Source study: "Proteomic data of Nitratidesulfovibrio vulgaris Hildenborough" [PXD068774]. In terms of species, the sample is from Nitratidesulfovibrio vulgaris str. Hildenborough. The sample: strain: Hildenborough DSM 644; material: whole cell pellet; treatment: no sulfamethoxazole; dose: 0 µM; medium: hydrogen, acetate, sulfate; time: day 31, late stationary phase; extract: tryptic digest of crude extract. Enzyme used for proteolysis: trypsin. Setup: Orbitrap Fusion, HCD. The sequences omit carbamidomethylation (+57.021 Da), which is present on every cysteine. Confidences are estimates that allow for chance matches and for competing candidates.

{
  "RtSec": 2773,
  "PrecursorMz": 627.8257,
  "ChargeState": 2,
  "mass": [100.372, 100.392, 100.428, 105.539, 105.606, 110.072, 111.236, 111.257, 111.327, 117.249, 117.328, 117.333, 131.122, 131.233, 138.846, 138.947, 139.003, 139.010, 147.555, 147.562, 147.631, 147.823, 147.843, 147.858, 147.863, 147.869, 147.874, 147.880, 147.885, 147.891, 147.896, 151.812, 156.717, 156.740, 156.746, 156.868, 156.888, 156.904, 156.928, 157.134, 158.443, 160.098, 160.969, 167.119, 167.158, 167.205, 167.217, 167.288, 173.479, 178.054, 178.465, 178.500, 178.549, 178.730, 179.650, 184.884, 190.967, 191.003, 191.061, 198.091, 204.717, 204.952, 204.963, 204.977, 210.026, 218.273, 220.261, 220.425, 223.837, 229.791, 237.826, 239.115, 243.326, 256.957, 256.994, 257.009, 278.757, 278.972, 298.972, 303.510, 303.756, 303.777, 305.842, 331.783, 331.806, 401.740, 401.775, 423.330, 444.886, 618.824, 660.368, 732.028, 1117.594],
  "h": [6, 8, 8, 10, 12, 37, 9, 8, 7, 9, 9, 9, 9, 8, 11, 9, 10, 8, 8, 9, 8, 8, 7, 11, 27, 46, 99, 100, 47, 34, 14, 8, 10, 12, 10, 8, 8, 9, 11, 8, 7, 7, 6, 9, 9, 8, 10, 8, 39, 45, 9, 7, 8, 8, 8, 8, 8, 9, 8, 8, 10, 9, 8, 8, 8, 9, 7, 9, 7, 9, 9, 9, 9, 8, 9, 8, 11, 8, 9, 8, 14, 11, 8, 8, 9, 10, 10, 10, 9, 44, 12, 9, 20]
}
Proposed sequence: HTQLDAETIAR [0.90]
PTMs: none; Monoisotopic mass: 1253.6364 Da; Error: +0.3 ppm; Matched intensity: 10%; Backbone bonds with an ion: 3 of 10; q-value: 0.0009; Residues the ladder does not order: Q3-D5, A6-R11
Fragment annotation: 660.368: y6+ | 1117.594: y10+ | 239.115: b2+ | 618.824: precursor-H2O++ | 110.072: immonium H